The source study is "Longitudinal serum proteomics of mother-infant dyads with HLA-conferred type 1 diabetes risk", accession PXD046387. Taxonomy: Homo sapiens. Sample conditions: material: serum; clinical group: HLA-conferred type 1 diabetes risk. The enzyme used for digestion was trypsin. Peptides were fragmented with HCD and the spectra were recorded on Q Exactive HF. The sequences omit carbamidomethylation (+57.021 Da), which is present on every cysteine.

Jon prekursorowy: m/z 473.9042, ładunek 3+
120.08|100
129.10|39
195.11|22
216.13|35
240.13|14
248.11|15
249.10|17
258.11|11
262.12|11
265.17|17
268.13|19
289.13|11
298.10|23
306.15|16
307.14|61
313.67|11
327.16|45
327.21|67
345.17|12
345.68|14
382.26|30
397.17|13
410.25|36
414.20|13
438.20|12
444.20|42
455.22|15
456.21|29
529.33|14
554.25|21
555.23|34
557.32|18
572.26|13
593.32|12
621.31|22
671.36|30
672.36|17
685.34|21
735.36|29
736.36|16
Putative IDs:
1) RLGM[+15.9949]FNIQHCK (near certain)
Explained intensity: 55%
Cleavages seen: 6 of 10
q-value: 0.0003
From protein: Alpha-1-antitrypsin (SERPINA1, P01009)
Species: Homo sapiens
Fragment assignments: 307.14 -> y2; 444.20 -> y3; 572.26 -> y4; 685.34 -> y5; 327.21 -> b3; 621.31 -> b5; 735.36 -> b6; 129.10 -> y1-H2O; 289.13 -> y2-H2O; 554.25 -> y4-H2O; 555.23 -> y4-NH3; 410.25 -> b4-CH4SO; 557.32 -> b5-CH4SO; 671.36 -> b6-CH4SO; 120.08 -> Imm-F